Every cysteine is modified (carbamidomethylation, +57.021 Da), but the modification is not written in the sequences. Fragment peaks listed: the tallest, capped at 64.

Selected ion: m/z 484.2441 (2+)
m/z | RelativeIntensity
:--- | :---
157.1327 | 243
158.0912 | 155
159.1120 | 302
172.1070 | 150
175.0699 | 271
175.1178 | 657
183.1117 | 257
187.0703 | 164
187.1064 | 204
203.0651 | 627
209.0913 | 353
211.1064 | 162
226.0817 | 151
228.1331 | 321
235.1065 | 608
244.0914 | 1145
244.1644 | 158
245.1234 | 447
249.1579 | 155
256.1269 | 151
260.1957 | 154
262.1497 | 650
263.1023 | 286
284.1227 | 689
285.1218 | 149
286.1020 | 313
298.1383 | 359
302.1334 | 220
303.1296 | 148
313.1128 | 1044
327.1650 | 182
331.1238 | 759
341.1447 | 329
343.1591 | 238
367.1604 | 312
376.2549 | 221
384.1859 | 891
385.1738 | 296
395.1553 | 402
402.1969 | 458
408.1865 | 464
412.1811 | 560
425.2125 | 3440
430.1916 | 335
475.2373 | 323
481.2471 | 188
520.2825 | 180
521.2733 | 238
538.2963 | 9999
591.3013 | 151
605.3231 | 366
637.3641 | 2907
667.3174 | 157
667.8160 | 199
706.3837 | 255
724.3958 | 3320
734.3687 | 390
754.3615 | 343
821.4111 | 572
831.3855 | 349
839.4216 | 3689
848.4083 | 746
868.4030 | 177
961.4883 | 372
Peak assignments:
175.1178,y1
262.1497,y2
425.2125,y3
538.2963,y4
637.3641,y5
724.3958,y6
839.4216,y7
244.0914,b3
331.1238,b4
430.1916,b5
158.0912,y1-NH3
245.1234,y2-NH3
408.1865,y3-NH3
520.2825,y4-H2O
521.2733,y4-NH3
706.3837,y6-H2O
821.4111,y7-H2O
226.0817,b3-H2O
313.1128,b4-H2O
412.1811,b5-H2O
303.1296,a4
402.1969,a5
475.2373,precursor-H2O++
159.1120,internal SV-CO
175.0699,internal DS-CO
187.0703,internal AD
187.1064,internal SV
203.0651,internal DS
284.1227,internal DSV-H2O
302.1334,internal DSV
Assignment: GADSVIYSR
Reliability: 99%
Elemental formula: C41H66N12O15 | Monoisotopic mass: 966.4771 Da | Mass error: -3.5 ppm | Bond coverage: 7 of 8 | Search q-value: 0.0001 | Protein: Phospholipid-transporting ATPase DNF2 (DNF2, Q12675) | Position in protein: 917-925 | Observed mass: 966.474 Da | Residues the ladder does not order: G1-A2

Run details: The sample under study is from Saccharomyces cerevisiae. Experimental condition: strain: BY4741; material: isolated vacuoles; genotype: vps35 deletion; time: stationary phase. Digestion of the proteins employed trypsin. Setup: Orbitrap Eclipse, HCD.